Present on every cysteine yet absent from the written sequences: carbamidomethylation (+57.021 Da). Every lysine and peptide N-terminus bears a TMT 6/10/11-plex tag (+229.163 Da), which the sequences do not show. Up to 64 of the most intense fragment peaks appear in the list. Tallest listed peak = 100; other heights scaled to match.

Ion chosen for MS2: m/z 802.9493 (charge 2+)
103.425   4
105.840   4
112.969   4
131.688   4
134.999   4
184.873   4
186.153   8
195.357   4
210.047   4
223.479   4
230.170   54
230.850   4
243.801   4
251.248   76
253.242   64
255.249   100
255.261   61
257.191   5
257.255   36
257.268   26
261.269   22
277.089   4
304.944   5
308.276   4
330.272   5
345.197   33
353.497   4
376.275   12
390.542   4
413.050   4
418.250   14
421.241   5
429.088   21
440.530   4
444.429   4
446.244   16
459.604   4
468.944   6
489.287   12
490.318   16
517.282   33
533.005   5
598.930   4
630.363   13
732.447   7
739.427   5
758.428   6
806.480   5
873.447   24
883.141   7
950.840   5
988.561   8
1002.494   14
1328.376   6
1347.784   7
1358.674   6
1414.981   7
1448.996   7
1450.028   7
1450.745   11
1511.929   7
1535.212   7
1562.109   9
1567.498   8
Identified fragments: 230.170: tag ion | 345.197: b1 | 376.275: y1 | 418.250: a2 | 446.244: b2 | 489.287: a3 | 490.318: y2 | 517.282: b3 | 630.363: b4 | 732.447: y4 | 758.428: b5 | 873.447: b6 | 1002.494: b7
Best match: DTALQDELNK (confidence 99%)
Elemental formula: C63[13C]8H119N15[15N]2O24
Share of listed intensity explained: 29%
Cleavages seen: 9 of 9
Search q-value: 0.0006
Protein: Actinin alpha 4 (A0A3Q2DD20)
Protein's organism: Cyprinodon variegatus
Measured neutral mass: 1603.884 Da

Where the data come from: The sample derives from Cyprinodon variegatus. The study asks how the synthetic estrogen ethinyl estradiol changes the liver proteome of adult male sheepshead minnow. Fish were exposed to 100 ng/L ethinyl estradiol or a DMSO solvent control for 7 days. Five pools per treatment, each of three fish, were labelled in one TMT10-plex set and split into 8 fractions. Sample details: run type: fraction series; material: liver; sex: male; TMT mix: 5 ethinyl estradiol 100 ng/L pools and 5 solvent control (DMSO) pools; time: 7 days exposure. Cleavage enzyme: trypsin. The instrument used was LTQ Orbitrap Elite.